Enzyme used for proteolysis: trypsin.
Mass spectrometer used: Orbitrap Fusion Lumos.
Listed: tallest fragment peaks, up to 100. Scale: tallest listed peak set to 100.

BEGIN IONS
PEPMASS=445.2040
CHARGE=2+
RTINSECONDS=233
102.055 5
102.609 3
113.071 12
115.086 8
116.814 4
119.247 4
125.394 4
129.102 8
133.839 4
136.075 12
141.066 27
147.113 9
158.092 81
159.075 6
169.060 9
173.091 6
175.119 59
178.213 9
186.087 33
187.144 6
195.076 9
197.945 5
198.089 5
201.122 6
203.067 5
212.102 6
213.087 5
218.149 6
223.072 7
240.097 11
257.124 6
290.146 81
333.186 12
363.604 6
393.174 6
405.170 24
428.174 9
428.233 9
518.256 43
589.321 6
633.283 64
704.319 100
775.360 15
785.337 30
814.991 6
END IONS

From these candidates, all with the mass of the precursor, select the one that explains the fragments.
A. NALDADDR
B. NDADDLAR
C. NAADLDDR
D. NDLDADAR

NAADLDDR, labeled C. b and y ions with a match: 6 for A, 2 for B, 9 for C and 2 for D.

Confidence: confident, 99%
Matched peaks:
175.119 → y1+
290.146 → y2+
405.170 → y3+
518.256 → y4+
633.283 → y5+
704.319 → y6+
775.360 → y7+
186.087 → b2+
257.124 → b3+
169.060 → b2-NH3+
240.097 → b3-NH3+
158.092 → a2+